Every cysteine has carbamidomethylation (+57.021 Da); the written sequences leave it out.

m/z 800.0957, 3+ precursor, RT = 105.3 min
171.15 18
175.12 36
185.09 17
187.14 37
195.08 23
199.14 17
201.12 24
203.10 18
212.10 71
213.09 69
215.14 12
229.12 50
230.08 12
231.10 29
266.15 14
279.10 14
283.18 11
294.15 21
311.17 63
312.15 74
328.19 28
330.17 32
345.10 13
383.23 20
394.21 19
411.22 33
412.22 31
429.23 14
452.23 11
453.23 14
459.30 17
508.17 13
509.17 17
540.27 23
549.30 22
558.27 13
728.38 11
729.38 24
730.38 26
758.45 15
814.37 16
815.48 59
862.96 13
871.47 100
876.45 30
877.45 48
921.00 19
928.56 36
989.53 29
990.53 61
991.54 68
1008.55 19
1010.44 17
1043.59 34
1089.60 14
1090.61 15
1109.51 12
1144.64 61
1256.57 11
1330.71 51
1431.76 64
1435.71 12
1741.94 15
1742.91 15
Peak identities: y1 = 175.12; y4 = 459.30; y7 = 758.45; y8 = 815.48; y9 = 928.56; y10 = 1043.59; y11 = 1144.64; y12 = 1330.71; y13 = 1431.76; y16 = 1741.94; y16++ = 871.47; y17++ = 921.00; b2 = 231.10; b3 = 330.17; b4 = 429.23; b5 = 558.27; y16-NH3++ = 862.96; b2-H2O = 213.09; b3-H2O = 312.15; b4-H2O = 411.22; b5-H2O = 540.27; a2 = 203.10; int. VV-CO = 171.15; int. VV = 199.14; int. TV = 201.12; int. PN = 212.10; int. VE = 229.12; int. VPN = 311.17; int. VVE = 328.19; int. PNVT = 412.22
Putative peptide: ETVVEVPNVTWTDIGGLEGVKR, probability 0.99
Formula: C106H172N28O35 | Calculated monoisotopic mass: 2397.2540 Da | Intensity explained: 61% | Bond coverage: 14 of 21 | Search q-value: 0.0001 | Protein's organism: Bombyx mori | Measured neutral mass: 2397.265 Da | Residues the ladder does not order: E1-T2, P7-V9, G16-E18, G19-K21

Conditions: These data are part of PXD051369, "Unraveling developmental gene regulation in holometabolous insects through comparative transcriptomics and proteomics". Biological source: Bombyx mori. Experimental condition: material: whole animal; time: egg, freshly laid (white); stage: egg. The proteins had been digested by trypsin. The peptide ions were fragmented by HCD; the mass spectrometer was Orbitrap Exploris 480.